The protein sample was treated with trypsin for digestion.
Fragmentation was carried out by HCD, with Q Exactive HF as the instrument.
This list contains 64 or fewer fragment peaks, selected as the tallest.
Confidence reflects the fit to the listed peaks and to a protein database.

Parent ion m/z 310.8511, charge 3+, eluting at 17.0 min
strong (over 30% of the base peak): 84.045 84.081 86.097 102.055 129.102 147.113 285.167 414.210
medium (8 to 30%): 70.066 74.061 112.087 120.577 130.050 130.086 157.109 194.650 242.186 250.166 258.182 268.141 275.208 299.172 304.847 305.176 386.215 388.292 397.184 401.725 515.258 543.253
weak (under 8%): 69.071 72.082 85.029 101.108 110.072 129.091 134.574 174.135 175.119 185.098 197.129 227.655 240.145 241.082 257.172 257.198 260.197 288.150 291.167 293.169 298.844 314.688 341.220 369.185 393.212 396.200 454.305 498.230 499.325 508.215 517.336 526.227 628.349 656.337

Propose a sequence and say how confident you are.
RQEEIKK
P(correct): 99%

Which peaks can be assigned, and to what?
74.061 [y1(2+)], 84.045 [imm(E-H2O)], 84.081 [imm(K-NH3)], 86.097 [imm(L/I)], 101.108 [imm(K)], 102.055 [imm(E)], 112.087 [imm(R-NH3)], 129.102 [y1-H2O], 130.086 [y1-NH3], 134.574 [b2-NH3(2+)], 147.113 [y1], 194.650 [y3(2+)], 242.186 [internal-IK], 250.166 [y4-H2O(2+)], 257.172 [a2], 257.198 [y2-H2O], 258.182 [y2-NH3], 268.141 [b2-NH3], 275.208 [y2], 285.167 [b2], 304.847 [parent-H2O(3+)], 305.176 [parent-NH3(3+)], 314.688 [y5-H2O(2+)], 386.215 [a3], 388.292 [y3], 396.200 [b3-H2O], 397.184 [b3-NH3], 414.210 [b3], 499.325 [y4-H2O], 515.258 [a4], 517.336 [y4], 526.227 [b4-NH3], 543.253 [b4], 656.337 [b5]

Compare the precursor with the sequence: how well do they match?
m/z (calc) = 310.8504; error = +2.2 ppm.

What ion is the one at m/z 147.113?
The ion at m/z 147.113 is y1, corresponding to the last residue (K), charge 1+.

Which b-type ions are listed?
b2, b3, b4 and b5.